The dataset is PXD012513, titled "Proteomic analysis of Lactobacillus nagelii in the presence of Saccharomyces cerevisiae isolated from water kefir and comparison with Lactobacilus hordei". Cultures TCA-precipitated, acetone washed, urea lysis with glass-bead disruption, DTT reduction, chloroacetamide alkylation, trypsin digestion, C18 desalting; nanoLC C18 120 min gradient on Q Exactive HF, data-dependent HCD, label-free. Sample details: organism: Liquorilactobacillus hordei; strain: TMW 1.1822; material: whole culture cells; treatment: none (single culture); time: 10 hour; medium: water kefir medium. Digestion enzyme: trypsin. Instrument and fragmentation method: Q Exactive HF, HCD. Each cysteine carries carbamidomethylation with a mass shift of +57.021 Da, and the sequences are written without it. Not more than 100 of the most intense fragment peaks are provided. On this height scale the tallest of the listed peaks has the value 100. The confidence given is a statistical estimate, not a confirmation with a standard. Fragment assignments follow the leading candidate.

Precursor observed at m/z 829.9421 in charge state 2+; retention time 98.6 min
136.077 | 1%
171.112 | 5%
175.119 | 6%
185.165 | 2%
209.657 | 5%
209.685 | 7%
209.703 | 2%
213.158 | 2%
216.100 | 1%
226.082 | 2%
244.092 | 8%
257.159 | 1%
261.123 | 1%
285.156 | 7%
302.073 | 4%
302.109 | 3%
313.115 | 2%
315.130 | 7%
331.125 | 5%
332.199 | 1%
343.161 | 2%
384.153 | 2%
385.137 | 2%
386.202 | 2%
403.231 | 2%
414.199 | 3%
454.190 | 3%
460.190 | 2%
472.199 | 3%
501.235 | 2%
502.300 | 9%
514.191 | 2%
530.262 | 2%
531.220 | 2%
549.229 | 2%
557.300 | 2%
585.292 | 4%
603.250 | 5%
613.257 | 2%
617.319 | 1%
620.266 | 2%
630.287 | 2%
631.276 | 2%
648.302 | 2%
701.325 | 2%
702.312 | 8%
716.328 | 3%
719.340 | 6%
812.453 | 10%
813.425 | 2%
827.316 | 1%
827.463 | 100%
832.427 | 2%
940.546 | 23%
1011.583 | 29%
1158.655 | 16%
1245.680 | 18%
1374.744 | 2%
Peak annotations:
175.12 y1
403.23 y3
502.30 y4
617.32 y5
827.46 y7
940.55 y8
1011.58 y9
1158.66 y10
1245.68 y11
1374.74 y12
171.11 b2
285.16 b3
414.20 b4
501.24 b5
648.30 b6
719.34 b7
832.43 b8
386.20 y3-NH3
630.29 b6-H2O
631.28 b6-NH3
701.33 b7-H2O
702.31 b7-NH3
257.16 a3
216.10 int(NE-CO)
226.08 int(NE-H2O)
244.09 int(NE)
313.12 int(NES-H2O)
315.13 int(ANE)
331.13 int(NES)
332.20 int(FAI)
Ranked matches:
1) VANESFAIPLDVVER - 99%
Chemical formula: C74H119N19O24 | Error: +1.3 ppm | Intensity explained: 78% | Bond coverage: 11 of 14 | Precursor neutral mass: 1657.870 Da | Stretches of unproven order: V1-A2, P9-L10, V13-E14